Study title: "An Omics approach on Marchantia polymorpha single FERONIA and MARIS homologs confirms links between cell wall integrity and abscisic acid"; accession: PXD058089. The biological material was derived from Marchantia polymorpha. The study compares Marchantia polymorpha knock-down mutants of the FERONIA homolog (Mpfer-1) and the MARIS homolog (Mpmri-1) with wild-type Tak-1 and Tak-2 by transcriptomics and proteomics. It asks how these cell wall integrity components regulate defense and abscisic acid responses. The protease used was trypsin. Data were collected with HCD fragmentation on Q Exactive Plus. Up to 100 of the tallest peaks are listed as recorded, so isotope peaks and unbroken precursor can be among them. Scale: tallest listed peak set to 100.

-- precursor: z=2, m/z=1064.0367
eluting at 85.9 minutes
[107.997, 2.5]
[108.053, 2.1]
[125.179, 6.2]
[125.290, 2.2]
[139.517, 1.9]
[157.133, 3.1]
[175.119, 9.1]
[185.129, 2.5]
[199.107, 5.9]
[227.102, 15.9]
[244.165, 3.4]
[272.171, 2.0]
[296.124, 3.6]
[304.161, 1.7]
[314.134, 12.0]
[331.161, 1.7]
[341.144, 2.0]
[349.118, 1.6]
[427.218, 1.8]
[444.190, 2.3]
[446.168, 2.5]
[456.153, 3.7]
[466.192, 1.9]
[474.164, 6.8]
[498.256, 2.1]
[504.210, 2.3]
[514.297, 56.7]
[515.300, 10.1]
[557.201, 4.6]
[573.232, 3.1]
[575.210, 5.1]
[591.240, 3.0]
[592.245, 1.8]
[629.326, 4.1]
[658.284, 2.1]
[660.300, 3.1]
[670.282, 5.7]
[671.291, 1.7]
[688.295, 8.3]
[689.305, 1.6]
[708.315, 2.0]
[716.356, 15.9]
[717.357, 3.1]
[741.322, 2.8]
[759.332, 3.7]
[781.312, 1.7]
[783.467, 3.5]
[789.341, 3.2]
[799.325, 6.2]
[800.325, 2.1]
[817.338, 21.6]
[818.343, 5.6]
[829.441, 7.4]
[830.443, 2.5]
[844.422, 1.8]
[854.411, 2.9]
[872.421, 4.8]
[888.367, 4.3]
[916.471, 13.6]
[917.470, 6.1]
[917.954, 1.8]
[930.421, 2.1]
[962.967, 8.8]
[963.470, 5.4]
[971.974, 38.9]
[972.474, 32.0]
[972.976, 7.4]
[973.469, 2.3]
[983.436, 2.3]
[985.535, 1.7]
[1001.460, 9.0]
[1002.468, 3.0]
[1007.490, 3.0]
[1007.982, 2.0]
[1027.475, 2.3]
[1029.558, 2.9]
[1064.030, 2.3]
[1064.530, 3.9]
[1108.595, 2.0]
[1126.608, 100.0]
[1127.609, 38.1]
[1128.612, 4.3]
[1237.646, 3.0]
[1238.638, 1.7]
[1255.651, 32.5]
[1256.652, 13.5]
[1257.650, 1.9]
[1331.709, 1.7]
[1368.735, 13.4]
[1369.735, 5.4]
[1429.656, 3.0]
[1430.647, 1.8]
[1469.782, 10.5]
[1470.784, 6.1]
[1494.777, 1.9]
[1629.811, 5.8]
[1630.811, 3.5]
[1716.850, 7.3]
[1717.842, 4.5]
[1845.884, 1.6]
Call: LAPESC(cam)TLEPLSISDPLER
P(correct): 99%
Alternatives: none in contention
Modifications: carbamidomethylation on C6 | Formula: C91H151N23O33S | Intensity explained: 82% | Backbone bonds with an ion: 17 of 18 | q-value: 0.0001 | Neutral mass: 2126.059 Da
Explained peaks: y1 at 175.119, y2 at 304.161, y4 at 514.297, y5 at 629.326, y6 at 716.356, y7 at 829.441, y8 at 916.471, y9 at 1029.558, y10 at 1126.608, y11 at 1255.651, y12 at 1368.735, y13 at 1469.782, y14 at 1629.811, y15 at 1716.850, y16 at 1845.884, y17 2+ at 971.974, y18 2+ at 1007.490, b2 at 185.129, b5 at 498.256, b6 at 658.284, b7 at 759.332, b8 at 872.421, b9 at 1001.460, y10-H2O at 1108.595, y11-H2O at 1237.646, y17-H2O 2+ at 962.967, b7-H2O at 741.322, b8-H2O at 854.411, a2 at 157.133, a8 at 844.422, a9 at 973.469, precursor 2+ at 1064.030, int(PE-CO) at 199.107, int(PE) at 227.102, int(PES-H2O) at 296.124, int(PES) at 314.134, int(SC(cam)T) at 349.118, int(EPLS) at 427.218, int(PESC(cam)) at 474.164, int(C(cam)TLE) at 504.210, int(PESC(cam)T) at 575.210, int(PESC(cam)TL) at 688.295, y4 iso1 at 515.300, int(PESC(cam)TL) iso1 at 689.305, y6 iso1 at 717.357, y7 iso1 at 830.443, y8 iso1 at 917.470, y17-H2O 2+ iso1 at 963.470, y17 2+ iso1 at 972.474, y17 2+ iso2 at 972.976, b9 iso1 at 1002.468, precursor 2+ iso1 at 1064.530, y10 iso1 at 1127.609, y10 iso2 at 1128.612, y11 iso1 at 1256.652, y11 iso2 at 1257.650, y12 iso1 at 1369.735, y13 iso1 at 1470.784, y14 iso1 at 1630.811, y15 iso1 at 1717.842